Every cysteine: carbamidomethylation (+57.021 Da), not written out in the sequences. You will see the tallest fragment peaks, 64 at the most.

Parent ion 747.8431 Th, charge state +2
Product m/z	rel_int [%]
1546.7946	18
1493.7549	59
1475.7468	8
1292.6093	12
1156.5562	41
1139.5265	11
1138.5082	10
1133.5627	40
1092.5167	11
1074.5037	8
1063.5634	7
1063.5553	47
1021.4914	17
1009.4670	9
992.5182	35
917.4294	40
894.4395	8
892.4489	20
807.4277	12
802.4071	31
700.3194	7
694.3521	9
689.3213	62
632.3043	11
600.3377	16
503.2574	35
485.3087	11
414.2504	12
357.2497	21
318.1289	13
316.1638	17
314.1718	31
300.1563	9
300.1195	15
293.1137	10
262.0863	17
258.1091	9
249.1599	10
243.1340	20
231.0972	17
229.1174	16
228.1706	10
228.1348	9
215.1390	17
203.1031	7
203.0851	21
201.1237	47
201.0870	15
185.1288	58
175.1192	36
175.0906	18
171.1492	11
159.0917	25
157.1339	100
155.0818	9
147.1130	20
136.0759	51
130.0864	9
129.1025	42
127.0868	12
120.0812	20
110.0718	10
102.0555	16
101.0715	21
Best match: AMAEAESVEAEVMK - 0.90
PTMs: none
Theoretical neutral mass: 1493.6742 Da
Intensity explained: 18%
Bond coverage: 5 of 13
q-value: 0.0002
Taxon: Trypanosoma brucei
Observed mass: 1493.672 Da
Residues the ladder does not order: A1-M2, A3-E4, S7-M13
Fragment matches: 102.0555 -> immonium E, 129.1025 -> y1-H2O, 130.0864 -> y1-NH3, 147.1130 -> y1, 175.0906 -> a2, 203.0851 -> b2, 689.3213 -> y6-NH3, 892.4489 -> y8, 1021.4914 -> y9, 1092.5167 -> y10, 1292.6093 -> y12

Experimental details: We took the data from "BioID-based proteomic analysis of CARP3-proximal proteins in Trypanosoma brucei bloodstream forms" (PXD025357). Sample organism: Trypanosoma brucei. Conditions of this sample: material: cells; time: bloodstream form. Digest: trypsin. MS used: Q Exactive. Peaks come from MaxQuant's processed lists, in which most multiply charged fragments are given as 1+.